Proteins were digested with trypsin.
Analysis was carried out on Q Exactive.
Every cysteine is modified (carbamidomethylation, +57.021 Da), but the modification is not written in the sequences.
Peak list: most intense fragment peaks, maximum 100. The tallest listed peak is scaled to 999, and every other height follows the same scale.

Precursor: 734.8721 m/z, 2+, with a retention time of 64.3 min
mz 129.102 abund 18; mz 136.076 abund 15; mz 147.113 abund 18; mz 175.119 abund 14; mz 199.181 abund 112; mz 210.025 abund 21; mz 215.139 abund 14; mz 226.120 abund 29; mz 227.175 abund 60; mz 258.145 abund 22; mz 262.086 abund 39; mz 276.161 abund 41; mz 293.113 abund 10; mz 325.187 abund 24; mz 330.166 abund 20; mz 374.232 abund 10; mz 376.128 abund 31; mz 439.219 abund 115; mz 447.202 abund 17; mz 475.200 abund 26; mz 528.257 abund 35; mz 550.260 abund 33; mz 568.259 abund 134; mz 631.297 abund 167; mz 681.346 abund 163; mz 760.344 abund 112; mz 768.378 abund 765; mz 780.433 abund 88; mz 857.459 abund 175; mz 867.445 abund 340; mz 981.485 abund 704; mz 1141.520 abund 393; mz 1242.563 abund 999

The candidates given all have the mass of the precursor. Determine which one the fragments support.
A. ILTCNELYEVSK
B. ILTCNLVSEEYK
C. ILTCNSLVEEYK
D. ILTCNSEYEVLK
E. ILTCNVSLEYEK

E, that is, ILTCNVSLEYEK. Matched b and y ion counts: 6 for A, 8 for B, 8 for C, 6 for D and 10 for E.

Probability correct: 0.99
Labelled peaks:
* 129.10 = y1-H2O
* 136.08 = imm Y
* 147.11 = y1
* 199.18 = a2
* 215.14 = internal LT
* 227.18 = b2
* 258.15 = y2-H2O
* 262.09 = internal TC
* 293.11 = internal EY
* 330.17 = internal SLE
* 376.13 = internal TCN
* 439.22 = y3
* 475.20 = internal TCNV
* 568.26 = y4
* 681.35 = y5
* 768.38 = y6
* 867.45 = y7
* 981.49 = y8
* 1141.52 = y9
* 1242.56 = y10